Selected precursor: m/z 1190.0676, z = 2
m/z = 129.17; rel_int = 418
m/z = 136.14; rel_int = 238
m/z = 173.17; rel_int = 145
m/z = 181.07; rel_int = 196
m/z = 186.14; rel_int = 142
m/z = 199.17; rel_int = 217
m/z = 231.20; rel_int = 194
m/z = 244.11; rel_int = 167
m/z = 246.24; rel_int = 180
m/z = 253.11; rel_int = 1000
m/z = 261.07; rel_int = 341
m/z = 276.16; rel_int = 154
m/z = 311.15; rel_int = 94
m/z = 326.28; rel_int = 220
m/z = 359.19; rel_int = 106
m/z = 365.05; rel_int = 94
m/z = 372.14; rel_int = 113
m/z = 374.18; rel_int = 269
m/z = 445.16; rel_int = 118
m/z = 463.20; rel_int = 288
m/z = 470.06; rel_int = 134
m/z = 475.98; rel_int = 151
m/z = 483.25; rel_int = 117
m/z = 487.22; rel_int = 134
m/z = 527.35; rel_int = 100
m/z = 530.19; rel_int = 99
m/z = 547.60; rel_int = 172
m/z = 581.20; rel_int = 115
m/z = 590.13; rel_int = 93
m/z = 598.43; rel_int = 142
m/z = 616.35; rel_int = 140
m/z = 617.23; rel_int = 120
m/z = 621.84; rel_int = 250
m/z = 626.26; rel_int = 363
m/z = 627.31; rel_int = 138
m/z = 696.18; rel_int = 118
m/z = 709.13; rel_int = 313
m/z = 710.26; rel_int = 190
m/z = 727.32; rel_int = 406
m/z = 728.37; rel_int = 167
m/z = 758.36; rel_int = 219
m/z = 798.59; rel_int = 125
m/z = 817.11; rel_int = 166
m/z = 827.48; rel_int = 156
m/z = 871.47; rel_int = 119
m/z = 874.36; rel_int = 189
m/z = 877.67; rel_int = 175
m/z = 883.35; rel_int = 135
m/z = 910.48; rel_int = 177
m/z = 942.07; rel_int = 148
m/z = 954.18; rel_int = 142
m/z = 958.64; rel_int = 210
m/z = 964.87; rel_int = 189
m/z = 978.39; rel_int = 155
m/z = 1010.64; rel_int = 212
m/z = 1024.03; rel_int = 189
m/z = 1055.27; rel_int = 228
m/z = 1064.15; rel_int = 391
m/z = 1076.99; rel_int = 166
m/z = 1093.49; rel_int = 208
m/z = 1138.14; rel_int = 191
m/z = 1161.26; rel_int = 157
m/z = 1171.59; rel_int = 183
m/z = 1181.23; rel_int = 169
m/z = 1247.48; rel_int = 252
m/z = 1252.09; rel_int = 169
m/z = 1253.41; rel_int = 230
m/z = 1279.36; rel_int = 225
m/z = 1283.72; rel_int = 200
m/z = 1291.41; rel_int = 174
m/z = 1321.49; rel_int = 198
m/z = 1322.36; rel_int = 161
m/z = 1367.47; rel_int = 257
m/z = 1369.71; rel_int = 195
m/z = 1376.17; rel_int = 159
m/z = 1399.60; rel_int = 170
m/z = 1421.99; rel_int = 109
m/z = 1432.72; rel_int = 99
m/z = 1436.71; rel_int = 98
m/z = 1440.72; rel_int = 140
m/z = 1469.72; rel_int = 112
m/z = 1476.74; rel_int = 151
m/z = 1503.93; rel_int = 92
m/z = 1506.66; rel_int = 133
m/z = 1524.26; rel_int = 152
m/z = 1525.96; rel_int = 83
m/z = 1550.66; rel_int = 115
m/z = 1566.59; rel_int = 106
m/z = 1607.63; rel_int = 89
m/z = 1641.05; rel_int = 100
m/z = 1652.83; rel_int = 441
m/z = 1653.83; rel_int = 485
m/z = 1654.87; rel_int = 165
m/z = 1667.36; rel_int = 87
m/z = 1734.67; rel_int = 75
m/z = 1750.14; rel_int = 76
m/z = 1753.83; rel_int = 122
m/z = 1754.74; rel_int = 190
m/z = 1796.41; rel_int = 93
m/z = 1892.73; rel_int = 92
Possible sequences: {"HDPLYTPADTMVQYMELLNK": "99%"}
Chemical formula: C106H163N25O33S2
Backbone bonds with an ion: 10 of 19
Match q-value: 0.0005
Precursor neutral mass: 2378.121 Da
What each peak is:
y1-H2O 129.17
immonium Y 136.14
y2-NH3 244.11
b2 253.11
y2 261.07
y3 374.18
b4-H2O 445.16
b4 463.20
y4 487.22
y5 616.35
b5 626.26
b5 13C 627.31
b6 727.32
b6 13C 728.37
y15++ 877.67
y7 910.48
y18++ 1064.15
b10-H2O 1093.49
parent-H2O++ 1181.23
y11 1369.71
b13 1469.72
y14 1652.83
y14 13C 1653.83
y15 1753.83
b16 1892.73

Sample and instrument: The specimen is from Xenopus laevis. The study asks why the histone variant H3.3, and in particular its serine 31, is required for Xenopus gastrulation. Biotinylated H3.3 N-terminal tail peptides (wild type, S31A, phospho-mimic S31D) were used as baits in pull-downs from interphase or mitotic Xenopus egg extracts to identify proteins attracted or repelled by the S31 change. Conditions of this sample: material: egg extract; extract: biotinylated H3.3 N-terminal tail peptide pull-down, streptavidin beads. For digestion, trypsin was used. Fragment spectra were generated by HCD and measured on Orbitrap Fusion. Fragments were measured at unit resolution, so match them within 0.5 m/z.